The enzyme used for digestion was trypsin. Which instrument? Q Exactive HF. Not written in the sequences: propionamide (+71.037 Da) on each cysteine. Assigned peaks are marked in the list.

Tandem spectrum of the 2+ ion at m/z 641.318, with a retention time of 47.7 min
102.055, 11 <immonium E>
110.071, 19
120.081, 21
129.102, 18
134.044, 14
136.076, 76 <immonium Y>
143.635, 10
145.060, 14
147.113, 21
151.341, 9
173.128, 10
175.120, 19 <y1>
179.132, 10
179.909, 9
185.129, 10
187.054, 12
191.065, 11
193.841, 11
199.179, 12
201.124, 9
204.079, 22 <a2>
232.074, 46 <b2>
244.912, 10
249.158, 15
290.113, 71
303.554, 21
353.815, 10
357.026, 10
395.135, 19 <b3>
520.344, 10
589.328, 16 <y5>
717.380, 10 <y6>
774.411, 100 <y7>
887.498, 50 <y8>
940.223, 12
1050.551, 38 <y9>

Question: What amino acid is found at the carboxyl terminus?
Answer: Arginine, R.

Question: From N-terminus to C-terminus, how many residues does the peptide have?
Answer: Residue count: 11.

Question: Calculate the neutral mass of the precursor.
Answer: 1280.621 Da, calculated as (m/z − 1.00728) × 2.

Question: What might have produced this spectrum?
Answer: GCYIGQELTAR - 0.99

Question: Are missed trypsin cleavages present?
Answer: No missed cleavages.

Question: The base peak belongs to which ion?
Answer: m/z 774.411 is y7: the last 7 residues (GQELTAR), charge 1+.

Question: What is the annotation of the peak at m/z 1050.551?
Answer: At m/z 1050.551: y9, corresponding to the last 9 residues (YIGQELTAR), charge 1+.